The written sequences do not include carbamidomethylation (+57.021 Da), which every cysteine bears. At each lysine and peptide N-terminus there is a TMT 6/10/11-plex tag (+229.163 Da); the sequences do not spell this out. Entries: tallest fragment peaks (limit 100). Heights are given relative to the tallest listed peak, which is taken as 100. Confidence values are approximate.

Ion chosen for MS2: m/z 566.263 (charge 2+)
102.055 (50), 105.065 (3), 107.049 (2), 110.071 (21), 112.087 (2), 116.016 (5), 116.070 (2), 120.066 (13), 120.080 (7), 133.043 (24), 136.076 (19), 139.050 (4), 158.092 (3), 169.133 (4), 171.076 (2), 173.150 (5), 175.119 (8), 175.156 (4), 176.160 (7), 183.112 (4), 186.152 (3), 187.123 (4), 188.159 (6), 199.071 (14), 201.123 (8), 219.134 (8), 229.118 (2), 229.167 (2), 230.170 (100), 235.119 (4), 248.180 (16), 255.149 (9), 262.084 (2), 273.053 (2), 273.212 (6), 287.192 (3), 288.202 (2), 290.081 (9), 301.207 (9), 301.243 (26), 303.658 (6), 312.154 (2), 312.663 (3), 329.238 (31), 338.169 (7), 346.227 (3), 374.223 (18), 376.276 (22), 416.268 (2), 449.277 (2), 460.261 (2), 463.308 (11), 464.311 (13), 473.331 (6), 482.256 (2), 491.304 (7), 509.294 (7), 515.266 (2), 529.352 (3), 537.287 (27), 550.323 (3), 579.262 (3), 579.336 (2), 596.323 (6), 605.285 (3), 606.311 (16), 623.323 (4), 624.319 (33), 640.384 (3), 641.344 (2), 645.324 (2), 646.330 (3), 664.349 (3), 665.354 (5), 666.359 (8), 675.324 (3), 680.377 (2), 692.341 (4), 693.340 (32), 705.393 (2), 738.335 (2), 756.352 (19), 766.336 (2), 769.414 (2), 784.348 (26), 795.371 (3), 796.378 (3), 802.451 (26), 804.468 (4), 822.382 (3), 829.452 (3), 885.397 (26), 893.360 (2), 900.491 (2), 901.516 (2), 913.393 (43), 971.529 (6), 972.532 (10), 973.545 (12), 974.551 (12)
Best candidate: GSYSCEVT
Probability: 99%
PTMs: only the fixed ones | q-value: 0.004
Identified fragments:
m/z 120.066: y1
m/z 219.134: y2
m/z 287.192: b1
m/z 374.223: b2
m/z 537.287: b3
m/z 624.319: b4
m/z 784.348: b5
m/z 913.393: b6
m/z 102.055: y1-H2O
m/z 201.123: y2-H2O
m/z 606.311: b4-H2O
m/z 766.336: b5-H2O
m/z 346.227: a2
m/z 509.294: a3
m/z 596.323: a4
m/z 756.352: a5
m/z 885.397: a6
m/z 133.043: immonium C(cam)
m/z 136.076: immonium Y
m/z 230.170: cleaved tag

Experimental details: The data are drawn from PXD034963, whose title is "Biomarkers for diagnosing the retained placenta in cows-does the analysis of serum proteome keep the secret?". Material from Bos taurus was analysed. Experimental condition: material: serum; time: 12-24 h after calving; mixed groups: retained placenta and physiologic puerperium samples plus pooled internal standard. Enzyme: trypsin. For these measurements the instrument was Q Exactive.